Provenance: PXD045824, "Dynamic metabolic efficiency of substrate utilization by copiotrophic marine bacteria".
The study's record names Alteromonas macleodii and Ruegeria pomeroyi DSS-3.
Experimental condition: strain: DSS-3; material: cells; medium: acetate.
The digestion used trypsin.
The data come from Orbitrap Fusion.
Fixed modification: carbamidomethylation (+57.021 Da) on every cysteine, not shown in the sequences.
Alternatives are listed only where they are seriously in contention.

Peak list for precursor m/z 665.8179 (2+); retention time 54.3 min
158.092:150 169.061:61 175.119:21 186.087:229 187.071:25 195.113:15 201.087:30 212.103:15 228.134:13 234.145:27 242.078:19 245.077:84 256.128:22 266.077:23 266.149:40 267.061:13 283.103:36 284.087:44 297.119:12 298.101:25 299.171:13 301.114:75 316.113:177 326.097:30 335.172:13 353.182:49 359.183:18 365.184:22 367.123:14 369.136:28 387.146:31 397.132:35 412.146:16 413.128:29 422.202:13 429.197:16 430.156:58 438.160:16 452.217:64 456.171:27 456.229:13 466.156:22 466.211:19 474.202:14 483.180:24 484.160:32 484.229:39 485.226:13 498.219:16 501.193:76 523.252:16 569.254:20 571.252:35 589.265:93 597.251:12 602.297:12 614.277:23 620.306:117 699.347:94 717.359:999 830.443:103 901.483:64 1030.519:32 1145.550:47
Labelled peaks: 234.145 y2, 365.184 y3, 452.217 y4, 523.252 y5, 620.306 y6, 717.359 y7, 359.183 y7++, 830.443 y8, 901.483 y9, 1030.519 y10, 1145.550 y11, 186.087 b2, 301.114 b3, 430.156 b4, 501.193 b5, 614.277 b6, 602.297 y6-H2O, 699.347 y7-H2O, 169.061 b2-NH3, 283.103 b3-H2O, 284.087 b3-NH3, 412.146 b4-H2O, 413.128 b4-NH3, 483.180 b5-H2O, 597.251 b6-NH3, 158.092 a2, 187.071 internal AD, 195.113 internal PP, 201.087 internal EA, 245.077 internal DE, 256.128 internal PAS, 266.149 internal PPA, 298.101 internal ADE-H2O, 316.113 internal ADE, 353.182 internal PPAS, 429.197 internal DEAL, 474.202 internal PASMS, 571.252 internal PPASMS
Match: NADEALPPASMSK
Probability correct: 99%
Modified residues: none; Formula: C55H91N15O21S; Monoisotopic mass: 1329.6235 Da; Error: -1.7 ppm; Matched intensity: 83%; Taxon: Ruegeria pomeroyi